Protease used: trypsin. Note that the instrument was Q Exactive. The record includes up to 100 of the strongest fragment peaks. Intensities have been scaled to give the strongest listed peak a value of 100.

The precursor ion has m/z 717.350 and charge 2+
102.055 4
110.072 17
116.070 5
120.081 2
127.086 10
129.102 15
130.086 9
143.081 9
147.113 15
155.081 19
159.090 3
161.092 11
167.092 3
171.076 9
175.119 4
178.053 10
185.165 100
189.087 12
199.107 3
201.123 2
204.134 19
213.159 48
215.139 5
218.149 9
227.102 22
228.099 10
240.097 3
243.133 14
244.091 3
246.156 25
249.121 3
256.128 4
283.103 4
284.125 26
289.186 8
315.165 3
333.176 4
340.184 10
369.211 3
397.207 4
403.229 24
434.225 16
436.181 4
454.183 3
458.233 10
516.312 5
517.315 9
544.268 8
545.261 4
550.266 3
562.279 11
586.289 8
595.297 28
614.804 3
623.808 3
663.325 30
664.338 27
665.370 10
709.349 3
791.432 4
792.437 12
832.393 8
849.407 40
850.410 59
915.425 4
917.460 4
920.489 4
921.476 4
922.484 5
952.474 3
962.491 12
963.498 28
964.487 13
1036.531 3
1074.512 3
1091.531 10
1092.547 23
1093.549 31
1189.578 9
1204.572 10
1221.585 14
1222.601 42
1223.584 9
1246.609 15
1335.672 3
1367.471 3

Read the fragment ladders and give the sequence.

The precursor m/z of 717.350 at charge 2+ translates to a neutral mass of 1432.685 Da.

y ladder, read from the C-terminal end, beginning with water plus a proton (19.018):
y1 147.113: +128.095 = K
y2 204.134: +57.021 = G
y3 333.176: +129.042 = E
y4 434.225: +101.049 = T
y5 562.279: +128.054 = Q
y6 663.325: +101.046 = T
y7 849.407: +186.082 = W
y8 962.491: +113.084 = L/I
y9 1091.531: +129.040 = E
How far from the last y ion to MH+? 342.16 = maybe R + W; order not shown

Partial sequence: [gap 342.16]ELWTQTEGK. Any L could be I.

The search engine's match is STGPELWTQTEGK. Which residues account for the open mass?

342.16 = STGP (calculated 342.154)
Whole peptide: calculated 1432.683 Da, measured 1432.685.

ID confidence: firm
What each peak is:
102.055	E immonium
129.102	y1-H2O
130.086	y1-NH3
147.113	y1
159.090	W immonium
161.092	a2
171.076	b2-H2O
189.087	b2
204.134	y2
228.099	b3-H2O
256.128	internal TGP
284.125	internal GPE
315.165	y3-H2O
333.176	y3
340.184	internal PEL
397.207	internal GPEL
434.225	y4
544.268	y5-H2O
545.261	y5-NH3
562.279	y5
586.289	y10-NH3²⁺
663.325	y6
849.407	y7
962.491	y8
1074.512	y9-NH3
1091.531	y9